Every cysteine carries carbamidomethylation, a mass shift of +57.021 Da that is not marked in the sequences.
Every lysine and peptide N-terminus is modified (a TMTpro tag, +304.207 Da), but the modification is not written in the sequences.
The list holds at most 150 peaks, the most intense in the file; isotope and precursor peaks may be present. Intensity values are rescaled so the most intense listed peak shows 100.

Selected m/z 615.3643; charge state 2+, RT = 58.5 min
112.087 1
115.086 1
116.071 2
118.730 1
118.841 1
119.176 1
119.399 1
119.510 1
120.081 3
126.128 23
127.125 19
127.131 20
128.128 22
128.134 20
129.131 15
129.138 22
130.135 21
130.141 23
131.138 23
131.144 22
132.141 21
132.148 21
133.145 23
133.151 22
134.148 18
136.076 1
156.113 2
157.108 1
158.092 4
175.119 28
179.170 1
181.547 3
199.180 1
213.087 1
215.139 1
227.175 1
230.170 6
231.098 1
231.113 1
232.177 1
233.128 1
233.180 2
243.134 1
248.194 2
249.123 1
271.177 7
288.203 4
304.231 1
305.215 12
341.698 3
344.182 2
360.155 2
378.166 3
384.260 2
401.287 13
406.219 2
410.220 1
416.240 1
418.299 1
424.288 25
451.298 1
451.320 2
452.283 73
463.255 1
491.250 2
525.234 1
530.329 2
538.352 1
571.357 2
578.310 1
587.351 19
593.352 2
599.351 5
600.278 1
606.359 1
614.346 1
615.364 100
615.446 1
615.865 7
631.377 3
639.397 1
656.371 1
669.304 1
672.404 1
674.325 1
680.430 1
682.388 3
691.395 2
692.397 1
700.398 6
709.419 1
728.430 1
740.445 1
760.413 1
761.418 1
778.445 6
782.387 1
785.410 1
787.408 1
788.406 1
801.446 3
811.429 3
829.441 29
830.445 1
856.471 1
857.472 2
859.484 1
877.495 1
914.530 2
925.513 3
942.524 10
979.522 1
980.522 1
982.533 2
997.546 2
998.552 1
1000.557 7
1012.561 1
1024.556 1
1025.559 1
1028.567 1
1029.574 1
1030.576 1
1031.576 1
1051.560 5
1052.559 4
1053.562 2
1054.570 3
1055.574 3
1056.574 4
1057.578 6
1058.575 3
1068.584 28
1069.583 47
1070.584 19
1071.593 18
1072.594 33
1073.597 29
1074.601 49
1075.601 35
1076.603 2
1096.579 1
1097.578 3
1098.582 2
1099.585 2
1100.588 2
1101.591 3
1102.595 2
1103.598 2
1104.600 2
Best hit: FFTEILR (confidence 99%)
Elemental formula: C53[13C]7H93N11[15N]2O14 | Calculated monoisotopic mass: 1228.7140 Da | Error: -0.0 ppm | Matched intensity: 63% | Bond coverage: 6 of 6 | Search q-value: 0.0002 | Species: Mus musculus | Neutral mass: 1228.714 Da | Stretches of unproven order: none
What each peak is:
112.087: Imm-R-NH3
120.081: Imm-F
126.128: reporter ion
127.125: reporter ion
127.131: reporter ion
128.128: reporter ion
128.134: reporter ion
129.131: reporter ion
129.138: reporter ion
130.135: reporter ion
130.141: reporter ion
131.138: reporter ion
131.144: reporter ion
132.141: reporter ion
132.148: reporter ion
133.145: reporter ion
133.151: reporter ion
134.148: reporter ion
157.108: y1-H2O
158.092: y1-NH3
175.119: y1
199.180: int. IL-CO
213.087: int. TE-H2O
215.139: int. EI-CO
227.175: int. IL
231.098: int. TE
231.113: int. FT-H2O
243.134: int. EI
249.123: int. FT
271.177: y2-NH3
288.203: y2
305.215: tag ion
344.182: int. TEI
360.155: int. FTE-H2O
378.166: int. FTE
384.260: y3-NH3
401.287: y3
424.288: a1
452.283: b1
491.250: int. FTEI
530.329: y4
571.357: a2
599.351: b2
606.359: precursor-H2O++
615.364: precursor++
615.865: precursor++ iso1
631.377: y5
672.404: a3
682.388: b3-H2O
700.398: b3
761.418: y6-NH3
778.445: y6
801.446: a4
811.429: b4-H2O
829.441: b4
830.445: b4 iso1
914.530: a5
942.524: b5

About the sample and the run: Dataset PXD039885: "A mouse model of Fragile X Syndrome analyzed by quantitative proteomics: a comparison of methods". In terms of species, the sample is from Mus musculus. Recorded for this sample: material: cerebellum; tmt mix: wild type and Fmr1 knockout. Protease for the digest: trypsin. Fragmentation: HCD; instrument: Orbitrap Eclipse.